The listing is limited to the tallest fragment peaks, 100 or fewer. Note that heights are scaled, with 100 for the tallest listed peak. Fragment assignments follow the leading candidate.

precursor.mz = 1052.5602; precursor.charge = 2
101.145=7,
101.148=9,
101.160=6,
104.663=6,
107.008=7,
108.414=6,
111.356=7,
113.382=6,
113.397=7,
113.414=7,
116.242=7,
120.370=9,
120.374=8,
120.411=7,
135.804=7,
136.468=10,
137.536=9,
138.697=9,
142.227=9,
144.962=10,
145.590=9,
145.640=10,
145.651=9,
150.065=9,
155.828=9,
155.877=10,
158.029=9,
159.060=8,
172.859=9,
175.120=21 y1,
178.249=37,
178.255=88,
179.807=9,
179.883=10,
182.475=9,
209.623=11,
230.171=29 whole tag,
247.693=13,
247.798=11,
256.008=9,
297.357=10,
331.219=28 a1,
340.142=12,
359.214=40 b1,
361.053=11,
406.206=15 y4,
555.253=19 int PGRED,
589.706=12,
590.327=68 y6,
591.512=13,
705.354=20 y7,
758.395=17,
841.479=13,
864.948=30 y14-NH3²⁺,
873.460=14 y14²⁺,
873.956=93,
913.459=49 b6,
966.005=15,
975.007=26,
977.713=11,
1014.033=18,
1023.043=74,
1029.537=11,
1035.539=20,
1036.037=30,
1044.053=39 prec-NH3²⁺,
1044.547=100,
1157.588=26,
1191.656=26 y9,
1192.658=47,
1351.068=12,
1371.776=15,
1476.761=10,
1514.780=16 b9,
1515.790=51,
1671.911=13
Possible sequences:
* (tmt)-EPGREDK(tmt)EDIASGSR (0.90)
Modifications: a TMT 6/10/11-plex tag on the N-terminus and a TMT 6/10/11-plex tag on K7
Molecular formula: C81[13C]8H148N24[15N]2O32
Precursor error: +4.6 ppm
Matched intensity: 27%
Cleavages seen: 6 of 14
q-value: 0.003
Species: Desulfitobacterium hafniense

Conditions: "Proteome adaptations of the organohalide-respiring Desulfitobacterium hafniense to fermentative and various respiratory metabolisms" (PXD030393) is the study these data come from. Organism of origin: Desulfitobacterium hafniense DCB-2. Digestion enzyme: trypsin. Instrument and fragmentation method: Orbitrap Fusion Lumos, HCD.